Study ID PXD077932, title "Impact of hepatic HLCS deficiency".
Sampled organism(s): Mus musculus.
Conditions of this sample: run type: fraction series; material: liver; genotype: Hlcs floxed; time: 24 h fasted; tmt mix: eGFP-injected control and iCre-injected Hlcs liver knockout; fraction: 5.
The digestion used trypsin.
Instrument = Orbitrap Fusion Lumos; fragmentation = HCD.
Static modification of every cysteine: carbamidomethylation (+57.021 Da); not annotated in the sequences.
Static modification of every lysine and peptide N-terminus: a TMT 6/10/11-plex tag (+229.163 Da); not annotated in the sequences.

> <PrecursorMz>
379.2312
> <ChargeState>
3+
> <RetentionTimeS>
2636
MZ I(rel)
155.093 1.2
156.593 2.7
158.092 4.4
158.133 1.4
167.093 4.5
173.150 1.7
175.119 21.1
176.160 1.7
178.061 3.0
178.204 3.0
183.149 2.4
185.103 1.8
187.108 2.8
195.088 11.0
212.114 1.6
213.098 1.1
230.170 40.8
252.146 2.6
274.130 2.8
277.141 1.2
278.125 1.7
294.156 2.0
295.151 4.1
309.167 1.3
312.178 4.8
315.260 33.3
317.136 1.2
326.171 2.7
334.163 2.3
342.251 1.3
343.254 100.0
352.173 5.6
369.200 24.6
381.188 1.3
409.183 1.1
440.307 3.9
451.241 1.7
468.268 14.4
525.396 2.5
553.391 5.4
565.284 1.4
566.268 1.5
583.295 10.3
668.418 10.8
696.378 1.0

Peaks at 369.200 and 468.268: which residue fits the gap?
Taking the difference yields 99.068, in agreement with valine (V), residue mass 99.068.

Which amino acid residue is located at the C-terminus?
R, arginine.

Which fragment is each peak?
- y1, 175.119
- y2, 312.178
- y2^2, 156.593
- y3, 369.200
- y3^2, 185.103
- y4, 468.268
- y5, 583.295
- y6, 696.378
- b1, 343.254
- b2, 440.307
- b3, 553.391
- b4, 668.418
- y1-17, 158.092
- y2-17, 295.151
- y3-17, 352.173
- y4-17, 451.241
- y5-18, 565.284
- y5-17, 566.268
- a1, 315.260
- a3, 525.396
- GH-28 internal, 167.093
- GH internal, 195.088
- VGH internal, 294.156
- PLD internal, 326.171
- DVGH internal, 409.183
- intact tag, 230.170

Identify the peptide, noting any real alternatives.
{"IPLDVGHR": "99%"}

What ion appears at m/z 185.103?
The signal at m/z 185.103 corresponds to y3^2, namely the last 3 residues (GHR), charge 2+.

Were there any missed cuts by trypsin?
The peptide contains none.